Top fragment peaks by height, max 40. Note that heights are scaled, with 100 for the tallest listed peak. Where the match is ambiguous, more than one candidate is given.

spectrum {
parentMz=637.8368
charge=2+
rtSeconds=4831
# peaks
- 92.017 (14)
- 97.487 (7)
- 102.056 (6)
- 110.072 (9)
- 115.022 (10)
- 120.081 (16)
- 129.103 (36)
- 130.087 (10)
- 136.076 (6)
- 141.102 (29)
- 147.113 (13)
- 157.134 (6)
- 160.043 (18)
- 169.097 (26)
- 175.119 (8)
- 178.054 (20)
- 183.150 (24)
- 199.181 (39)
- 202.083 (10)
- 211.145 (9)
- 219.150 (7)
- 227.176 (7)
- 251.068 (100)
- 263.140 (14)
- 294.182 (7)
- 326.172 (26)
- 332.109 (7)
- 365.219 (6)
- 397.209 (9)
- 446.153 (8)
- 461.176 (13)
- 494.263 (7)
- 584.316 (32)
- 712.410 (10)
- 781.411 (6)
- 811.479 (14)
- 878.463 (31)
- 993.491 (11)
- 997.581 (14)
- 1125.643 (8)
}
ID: APLDPSSLEAFK, 0.99
Modifications: none | Chemical formula: C58H91N13O19 | Calculated monoisotopic mass: 1273.6554 Da | Matched intensity: 37% | Measured neutral mass: 1273.659 Da
Annotated peaks: E immonium (102.056); F immonium (120.081); y(1)-H2O (129.103); y(1)-NH3 (130.087); a(2) (141.102); y(1) (147.113); b(2) (169.097); y(2) (294.182); internal PLD (326.172); y(3) (365.219); b(4) (397.209); b(5) (494.263); b(8) (781.411); y(8) (878.463); y(9) (993.491)

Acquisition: Proteolysis: trypsin. Recorded with HCD fragmentation (instrument: Q Exactive).